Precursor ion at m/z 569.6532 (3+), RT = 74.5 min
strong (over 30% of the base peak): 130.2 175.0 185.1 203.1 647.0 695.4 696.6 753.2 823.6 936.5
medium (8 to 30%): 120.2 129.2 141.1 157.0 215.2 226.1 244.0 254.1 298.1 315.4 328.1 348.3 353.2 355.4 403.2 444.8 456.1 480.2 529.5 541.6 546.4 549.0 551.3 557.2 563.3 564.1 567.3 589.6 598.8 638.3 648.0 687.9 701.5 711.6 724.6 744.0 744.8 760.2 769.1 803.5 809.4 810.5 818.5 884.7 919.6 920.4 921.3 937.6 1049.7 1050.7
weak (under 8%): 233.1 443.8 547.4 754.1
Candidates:
1. TTLVDKLLQQSGTFR (prob. 0.99)
Mods: none
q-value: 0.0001
Residues the ladder does not order: G12-F14
Peak labels:
- 120.2: immonium F
- 175.0: y1
- 185.1: b2-H2O
- 203.1: b2
- 348.3: y6^2
- 480.2: y4
- 567.3: y5
- 589.6: y10^2
- 647.0: y11^2
- 695.4: y6
- 696.6: y12^2
- 753.2: y13^2
- 803.5: y14^2
- 823.6: y7
- 884.7: b8
- 936.5: y8
- 937.6: y8+i
- 1049.7: y9
- 1050.7: y9+i

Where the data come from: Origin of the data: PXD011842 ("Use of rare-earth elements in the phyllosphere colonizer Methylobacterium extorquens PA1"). The sample was taken from Methylorubrum extorquens PA1. The sample: strain: PA1; material: bacterial cells; setting: in planta (Arabidopsis thaliana phyllosphere). The protein sample was treated with trypsin for digestion. The instrument in this experiment was Orbitrap Fusion; ions were fragmented by HCD. The fragment scans are low resolution (about ±0.5 m/z).